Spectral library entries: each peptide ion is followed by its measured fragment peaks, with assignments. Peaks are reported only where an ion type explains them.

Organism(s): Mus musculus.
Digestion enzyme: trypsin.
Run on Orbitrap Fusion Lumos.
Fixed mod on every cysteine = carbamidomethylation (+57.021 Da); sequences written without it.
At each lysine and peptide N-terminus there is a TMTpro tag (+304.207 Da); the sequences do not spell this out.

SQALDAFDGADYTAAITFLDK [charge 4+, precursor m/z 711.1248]
120.080 53 immonium F
136.075 19 immonium Y
229.118 8 internal LD
263.102 5 internal FD
300.155 4 internal ALD
305.214 28 tag ion
320.124 4 internal FDG
371.191 5 internal ALDA
392.246 7 b1
451.319 100 y1
520.304 34 b2
563.347 7 a3
566.346 57 y2
574.314 4 b3-NH3
591.341 75 b3
679.430 19 y3
704.425 20 b4
819.451 40 b5
826.497 11 y4
890.488 24 b6
927.544 13 y5
Conf.: almost certain

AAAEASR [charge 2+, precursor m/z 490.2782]
112.087 16 immonium R-NH3
157.108 7 y1-H2O
158.092 35 y1-NH3
175.119 100 y1
245.124 28 y2-NH3
262.151 16 y2
272.123 20 internal AAE
305.214 13 tag ion
315.177 7 y3-H2O
316.160 19 y3-NH3
333.188 79 y3
343.161 11 internal AAEA
348.256 7 a1
376.251 24 b1
419.293 8 a2
447.288 36 b2
462.230 9 y4
481.272 9 precursor-H2O++
518.325 45 b3
533.267 11 y5
604.304 17 y6
619.372 9 a4
647.367 66 b4
718.404 20 b5
Conf.: almost certain

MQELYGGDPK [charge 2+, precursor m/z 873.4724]
136.075 7 immonium Y
258.108 3 internal QE
305.214 26 tag ion
393.139 2 internal YGGD
408.259 17 a1
436.254 24 b1
451.319 15 y1
536.317 5 a2
548.372 100 y2
564.312 15 b2
665.360 15 a3
693.354 40 b3
777.441 10 y5
778.445 11 a4
806.439 24 b4
940.503 6 y6
941.506 6 a5
969.501 8 b5
1026.522 5 b6
1053.587 3 y7
1083.544 4 b7
1198.570 18 b8
Conf.: almost certain

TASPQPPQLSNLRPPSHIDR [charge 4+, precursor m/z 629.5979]
110.071 27 immonium H
175.118 44 y1
305.214 47 tag ion
406.262 12 b1
459.288 24 b2-H2O
477.298 25 b2
536.335 9 a3
546.320 26 b3-H2O
564.330 100 b3
576.315 11 y15+++
761.447 10 a5
789.440 22 b5
821.425 30 y7
854.965 11 y15-H2O++
1291.685 14 y11
1404.767 33 y12
1532.827 27 y13
1629.879 91 y14
1709.906 17 y15-NH3
1726.931 69 y15
Conf.: almost certain

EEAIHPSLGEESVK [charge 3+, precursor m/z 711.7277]
110.071 54 immonium H
157.097 6 internal PS-CO
167.081 7 internal PS-H2O
185.091 12 internal PS
187.071 5 internal GE
207.123 3 internal HP-CO
235.118 12 internal HP
280.165 4 internal PSL-H2O
298.175 4 internal PSL
300.155 3 internal LGE
305.214 16 tag ion
316.113 3 internal GEE
406.261 3 a1
434.256 12 b1
451.319 62 y1
525.780 6 b7-H2O++
534.785 3 b7++
535.306 3 a2
550.387 13 y2
563.299 39 b2
606.341 13 a3
625.351 3 y9++
634.336 100 b3
637.419 23 y3
719.424 19 a4
747.419 97 b4
766.461 11 y4
856.483 11 a5
884.478 33 b5
895.501 4 y5
952.525 19 y6
1065.610 7 y7
1152.641 5 y8
1249.692 12 y9
Conf.: almost certain